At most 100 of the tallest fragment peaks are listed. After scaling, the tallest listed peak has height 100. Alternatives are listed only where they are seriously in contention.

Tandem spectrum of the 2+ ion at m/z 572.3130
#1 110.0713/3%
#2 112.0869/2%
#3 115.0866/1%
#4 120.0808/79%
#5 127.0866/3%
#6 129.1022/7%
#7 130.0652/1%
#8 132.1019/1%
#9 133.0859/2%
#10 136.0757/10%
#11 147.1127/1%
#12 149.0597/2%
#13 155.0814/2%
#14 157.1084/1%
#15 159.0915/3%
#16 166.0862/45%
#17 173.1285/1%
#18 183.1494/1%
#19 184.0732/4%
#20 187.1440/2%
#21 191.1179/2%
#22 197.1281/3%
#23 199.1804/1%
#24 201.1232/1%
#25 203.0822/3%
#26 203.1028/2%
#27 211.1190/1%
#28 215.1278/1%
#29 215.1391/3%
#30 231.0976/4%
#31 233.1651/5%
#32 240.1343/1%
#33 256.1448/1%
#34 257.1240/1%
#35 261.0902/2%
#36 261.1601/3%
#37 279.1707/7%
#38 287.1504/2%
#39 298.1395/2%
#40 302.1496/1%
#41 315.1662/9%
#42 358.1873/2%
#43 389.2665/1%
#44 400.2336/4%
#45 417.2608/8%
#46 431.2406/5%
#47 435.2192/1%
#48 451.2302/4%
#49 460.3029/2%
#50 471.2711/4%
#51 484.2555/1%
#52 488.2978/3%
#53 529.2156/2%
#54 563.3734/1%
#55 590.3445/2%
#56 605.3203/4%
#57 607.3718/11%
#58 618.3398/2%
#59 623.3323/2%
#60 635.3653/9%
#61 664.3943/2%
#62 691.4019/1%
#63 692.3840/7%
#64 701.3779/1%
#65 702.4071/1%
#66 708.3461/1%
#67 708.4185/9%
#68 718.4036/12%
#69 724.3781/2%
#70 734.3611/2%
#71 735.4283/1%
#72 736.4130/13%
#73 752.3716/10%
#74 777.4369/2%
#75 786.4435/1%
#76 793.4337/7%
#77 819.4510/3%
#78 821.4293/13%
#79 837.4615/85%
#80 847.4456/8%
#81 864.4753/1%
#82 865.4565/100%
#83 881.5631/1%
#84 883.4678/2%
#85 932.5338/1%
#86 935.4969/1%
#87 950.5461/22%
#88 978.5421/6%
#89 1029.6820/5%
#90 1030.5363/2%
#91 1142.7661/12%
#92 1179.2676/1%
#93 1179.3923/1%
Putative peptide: IFRAFTELF
Estimated confidence: near certain
Chemical formula: C57H82N12O13
Theoretical neutral mass: 1142.6124 Da
Cleavages seen: 8 of 8
Protein match: Tubulin--tyrosine ligase-like protein 12 (TTLL12, Q14166)
Residues: 551-559
Organism: Homo sapiens
Precursor neutral mass: 1142.611 Da
Order not shown by the fragments: none
Labelled peaks:
- R-NH3 immonium, 112.09
- F immonium, 120.08
- y1, 166.09
- int(TE-CO), 203.10
- int(TE), 231.10
- a2, 233.17
- b2, 261.16
- y2, 279.17
- a3, 389.27
- b3-NH3, 400.23
- b3, 417.26
- a4, 460.30
- b4-NH3, 471.27
- b4, 488.30
- a5, 607.37
- b5-NH3, 618.34
- b5, 635.37
- a6, 708.42
- b6-H2O, 718.40
- b6, 736.41
- a7, 837.46
- b7-H2O, 847.45
- b7, 865.46
- y7, 883.47
- a8, 950.55
- b8, 978.54
- y8, 1030.54

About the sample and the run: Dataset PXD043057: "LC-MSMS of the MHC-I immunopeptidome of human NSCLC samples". Sample species: Homo sapiens. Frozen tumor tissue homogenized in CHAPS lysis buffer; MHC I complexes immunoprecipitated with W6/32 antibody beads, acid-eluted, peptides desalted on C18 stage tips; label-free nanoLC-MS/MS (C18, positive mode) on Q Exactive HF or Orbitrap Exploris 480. Sample conditions: material: lung tumor tissue; clinical group: non-small cell lung carcinoma; extract: MHC class I immunoprecipitation (W6/32), eluted peptides. Enzyme: none (no digestion step).